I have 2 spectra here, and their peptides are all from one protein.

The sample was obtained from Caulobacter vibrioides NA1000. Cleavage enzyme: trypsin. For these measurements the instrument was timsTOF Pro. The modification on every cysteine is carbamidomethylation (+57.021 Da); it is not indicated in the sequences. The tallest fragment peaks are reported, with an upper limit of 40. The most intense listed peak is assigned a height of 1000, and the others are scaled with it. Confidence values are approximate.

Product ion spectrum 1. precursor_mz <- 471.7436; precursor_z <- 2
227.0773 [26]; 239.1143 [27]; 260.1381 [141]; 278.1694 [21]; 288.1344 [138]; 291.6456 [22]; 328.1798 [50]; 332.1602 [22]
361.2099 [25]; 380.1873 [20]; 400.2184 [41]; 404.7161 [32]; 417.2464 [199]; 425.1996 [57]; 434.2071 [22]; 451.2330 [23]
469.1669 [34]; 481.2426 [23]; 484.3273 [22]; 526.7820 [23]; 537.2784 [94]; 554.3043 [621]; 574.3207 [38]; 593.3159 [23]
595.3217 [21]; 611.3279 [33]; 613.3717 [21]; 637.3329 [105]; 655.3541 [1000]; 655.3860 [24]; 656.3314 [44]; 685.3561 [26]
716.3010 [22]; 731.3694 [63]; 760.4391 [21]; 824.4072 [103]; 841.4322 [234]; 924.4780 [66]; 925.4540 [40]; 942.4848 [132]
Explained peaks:
417.25  y3 +LER
554.30  y4 +H
655.35  y5 +T
328.18  y5(2+)
841.43  y6 +W
288.13  b2 +TW
400.22  y3-NH3
537.28  y4-NH3
824.41  y6-NH3
260.14  a2
942.48  p
239.11  internal-TH
481.24  internal-THLE
Ranking:
1. TWTHLER 99%

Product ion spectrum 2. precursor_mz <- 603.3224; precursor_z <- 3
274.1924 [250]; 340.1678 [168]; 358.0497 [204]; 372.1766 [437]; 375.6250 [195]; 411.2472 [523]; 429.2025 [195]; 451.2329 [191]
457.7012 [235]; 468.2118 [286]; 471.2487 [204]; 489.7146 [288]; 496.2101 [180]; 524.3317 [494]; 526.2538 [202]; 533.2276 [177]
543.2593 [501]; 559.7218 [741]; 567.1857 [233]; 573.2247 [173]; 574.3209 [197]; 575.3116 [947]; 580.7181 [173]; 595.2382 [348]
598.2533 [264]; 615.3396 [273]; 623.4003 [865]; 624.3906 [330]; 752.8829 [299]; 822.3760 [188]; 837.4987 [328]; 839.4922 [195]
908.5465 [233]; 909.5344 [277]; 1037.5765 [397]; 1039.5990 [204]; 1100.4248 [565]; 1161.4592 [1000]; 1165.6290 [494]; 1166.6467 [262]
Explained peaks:
411.25  y3 +HVR
524.33  y4 +L
623.40  y5 +V
837.50  y7 +DV
1037.58  y9 +EA
1165.63  y10 +Q
574.32  y10-H2O(2+)
526.25  b5-H2O
372.18  internal-LEE
471.25  internal-LEEV
Ranking:
1. ATLEEVQEADVVLHVR 99%

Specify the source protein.
GTPase HflX (hflX, A0A0H3C7H6).

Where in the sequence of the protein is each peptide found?
TWTHLER (154-160), ATLEEVQEADVVLHVR (285-300).

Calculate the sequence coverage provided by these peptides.
They cover 23 of 446 residues (5%).